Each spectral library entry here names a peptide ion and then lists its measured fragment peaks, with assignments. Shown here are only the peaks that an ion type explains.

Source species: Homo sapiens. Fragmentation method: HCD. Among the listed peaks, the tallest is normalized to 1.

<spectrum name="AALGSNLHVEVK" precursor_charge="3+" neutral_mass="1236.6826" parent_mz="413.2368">
<mass_to_charge>110.073 115.088 129.104 130.088 143.083 143.119 147.114 157.135 171.115 184.075 185.130 201.125 202.085 228.174 229.121 237.138 246.184 251.153 259.107 357.217 372.192 375.227 419.747 454.749 463.264 465.251 474.300 482.769 483.264 491.775 548.317 611.358 724.443 838.483 925.519 982.539</mass_to_charge>
<RelativeIntensity>0.17 0.77 0.40 0.30 0.53 0.12 0.47 0.45 0.21 0.11 0.42 0.09 0.08 0.08 0.18 0.07 0.58 0.08 0.14 0.18 0.07 0.16 0.15 0.09 0.29 0.14 0.32 0.20 0.19 1.00 0.41 0.57 0.24 0.16 0.12 0.42</RelativeIntensity>
<label>"imm H" "a2" "y1-H2O" "y1-NH3" "b2" "internal-LG-CO" "y1" "internal-AL-CO" "internal-LG" "internal-SN-H2O" "internal-AL" "internal-VE-CO" "internal-SN" "a3" "internal-VE" "internal-HV" "y2" "internal-LH" "internal-GSN" "y3-H2O" "internal-LGSN" "y3" "y7 2+" "y8-NH3 2+" "y8 2+" "internal-HVEV" "y4" "y9-H2O 2+" "y9-NH3 2+" "y9 2+" "y10 2+" "y5" "y6" "y7" "y8" "y9"</label>
</spectrum>
Est. probability: 0.99

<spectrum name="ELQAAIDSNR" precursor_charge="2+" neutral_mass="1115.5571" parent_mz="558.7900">
<mass_to_charge>143.081 158.093 172.108 175.119 200.102 215.139 225.123 242.150 243.133 271.141 272.132 302.654 353.181 371.193 376.193 424.219 428.716 474.192 491.220 604.304 675.341 746.380 856.426 857.414 874.435</mass_to_charge>
<RelativeIntensity>0.02 0.03 0.04 0.11 0.04 0.43 0.25 0.11 0.03 0.03 0.03 0.02 0.67 0.13 0.54 0.24 0.34 0.04 0.66 0.58 0.85 1.00 0.09 0.15 0.28</RelativeIntensity>
<label>"internal-AA" "y1-NH3" "internal-QA-CO" "y1" "internal-QA" "a2" "b2-H2O" "internal-LQ" "b2" "internal-QAA" "y2-NH3" "y5 2+" "b3-H2O" "b3" "y3" "b4-H2O" "y8-H2O 2+" "y4-NH3" "y4" "y5" "y6" "y7" "y8-H2O" "y8-NH3" "y8"</label>
</spectrum>
Est. probability: 0.90